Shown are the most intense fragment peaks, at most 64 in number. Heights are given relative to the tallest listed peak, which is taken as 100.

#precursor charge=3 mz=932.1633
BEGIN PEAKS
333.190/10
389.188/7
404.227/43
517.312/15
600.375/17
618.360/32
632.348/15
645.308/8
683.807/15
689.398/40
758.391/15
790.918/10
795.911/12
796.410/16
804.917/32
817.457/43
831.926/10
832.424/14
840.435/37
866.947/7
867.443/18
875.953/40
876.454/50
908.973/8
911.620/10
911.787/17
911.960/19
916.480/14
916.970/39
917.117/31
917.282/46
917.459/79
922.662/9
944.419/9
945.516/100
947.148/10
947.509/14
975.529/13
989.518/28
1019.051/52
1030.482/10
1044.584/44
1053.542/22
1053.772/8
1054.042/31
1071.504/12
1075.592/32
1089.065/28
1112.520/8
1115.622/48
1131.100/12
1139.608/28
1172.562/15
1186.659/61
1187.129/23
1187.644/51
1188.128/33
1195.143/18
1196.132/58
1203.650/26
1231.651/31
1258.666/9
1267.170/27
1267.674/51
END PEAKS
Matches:
1. M(+15.99)LQQQLSNAQLHSLAAVQQATIAASR [firm, 99%]
Modifications: oxidation on M1
Calculated monoisotopic mass: 2793.4556 Da
Error: +4.5 ppm
Explained intensity: 72%
Bonds covered: 16 of 25
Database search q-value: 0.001
Neutral mass: 2793.468 Da
Peptide ends: one end was not made by the enzyme
Peak annotations:
ion	m/z
y9	945.516
y12	1186.659
b22++	1196.132
y20++	1019.051
y24++	1267.674
b16++ M+1	876.454
y11	1115.622
y10	1044.584
y8	817.457
y4	404.227
y7	689.398
b16++	875.953
b17-NH3++	916.970
b15++	840.435
y6	618.360
b14++	804.917
y21++	1075.592
b19++ M+1	1054.042
b23++	1231.651
b20++	1089.065
b18++	989.518
b24++	1267.170
y23++	1203.650
b22-H2O++	1187.129
b19++	1053.542
b16-NH3++	867.443
y23-NH3++	1195.143
b14-NH3++	796.410
y5	517.312
b6	758.391
b17-H2O++	916.480
b15-NH3++ M+1	832.424
y19++	975.529
b14-H2O++	795.911
y22-NH3++	1131.100
y3	333.190
b15-NH3++	831.926
b24-NH3++	1258.666
b5	645.308
b16-H2O++	866.947
b3	389.188

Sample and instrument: The sample was taken from Mus musculus. The sample: strain: mouse embryonic stem cells; material: nuclear extract; treatment: DSSO cross-linking; extract: anti-ARID1A immunoprecipitation, high-pH reversed-phase fractionated. Protease used: trypsin. The instrument in this experiment was Orbitrap Fusion Lumos; ions were fragmented by CID.